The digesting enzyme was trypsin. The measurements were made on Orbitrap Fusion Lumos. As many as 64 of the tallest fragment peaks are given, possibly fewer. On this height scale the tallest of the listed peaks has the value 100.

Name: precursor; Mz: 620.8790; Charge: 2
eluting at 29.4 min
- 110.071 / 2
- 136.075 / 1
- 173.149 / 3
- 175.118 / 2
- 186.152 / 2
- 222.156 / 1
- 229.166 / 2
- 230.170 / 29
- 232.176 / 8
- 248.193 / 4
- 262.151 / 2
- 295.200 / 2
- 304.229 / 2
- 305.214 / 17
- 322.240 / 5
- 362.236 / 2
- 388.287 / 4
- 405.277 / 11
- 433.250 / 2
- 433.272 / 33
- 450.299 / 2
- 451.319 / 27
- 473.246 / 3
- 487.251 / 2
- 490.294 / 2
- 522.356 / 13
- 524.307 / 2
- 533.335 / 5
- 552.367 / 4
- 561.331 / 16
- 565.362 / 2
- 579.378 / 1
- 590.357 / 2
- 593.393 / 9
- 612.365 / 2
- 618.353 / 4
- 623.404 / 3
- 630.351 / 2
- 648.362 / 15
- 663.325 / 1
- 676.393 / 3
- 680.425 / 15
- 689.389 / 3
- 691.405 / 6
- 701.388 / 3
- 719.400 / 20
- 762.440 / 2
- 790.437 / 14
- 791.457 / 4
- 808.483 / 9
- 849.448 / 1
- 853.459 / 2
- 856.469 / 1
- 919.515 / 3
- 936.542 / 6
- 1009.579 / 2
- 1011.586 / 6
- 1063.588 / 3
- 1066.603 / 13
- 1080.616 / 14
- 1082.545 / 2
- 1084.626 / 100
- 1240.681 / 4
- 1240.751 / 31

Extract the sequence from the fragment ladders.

Converting the precursor at m/z 620.8790 (2+) to neutral mass gives 1239.743 Da.

Beginning at water plus a proton (19.018), read the y ions from the C-terminus:
y1 451.319: +432.301 = K(+304.21)
y2 522.356: +71.037 = A
y3 593.393: +71.037 = A
y4 680.425: +87.032 = S
y5 808.483: +128.058 = Q
Beyond the last y ion, up to the whole peptide (MH+): 432.27 = a gap consistent with Q, or A + G, after taking off the terminal +304.21

b series read N-terminus first; origin at a proton (1.007):
b? 433.272: +432.265 = a gap consistent with Q, or A + G, after taking off the terminal +304.21
b? 561.331: +128.059 = Q
b? 648.362: +87.031 = S
b? 719.400: +71.038 = A
b? 790.437: +71.037 = A
Last b ion to whole peptide (MH+, less water): 432.30 = K(+304.21)

Result: [432.265]QSAAK[TMTpro], incomplete where a mass is shown.

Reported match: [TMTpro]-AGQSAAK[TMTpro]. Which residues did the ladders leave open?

432.265 Da is [TMTpro]-AG, whose residues add up to 432.266.
The whole peptide comes to 1239.743 Da, against 1239.743 measured.

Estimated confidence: fairly confident
Fragment assignments: [(451.319, "y1 +K[TMTpro]"), (522.356, "y2 +A"), (593.393, "y3 +A"), (680.425, "y4 +S"), (808.483, "y5 +Q"), (433.272, "b2 +[TMTpro]-AG"), (561.331, "b3 +Q"), (648.362, "b4 +S"), (719.400, "b5 +A"), (790.437, "b6 +A"), (791.457, "y5-NH3"), (630.351, "b4-H2O"), (701.388, "b5-H2O"), (405.277, "a2"), (533.335, "a3"), (691.405, "a5"), (762.440, "a6"), (612.365, "precursor-NH3(2+)"), (1240.751, "precursor"), (305.214, "cleaved tag")]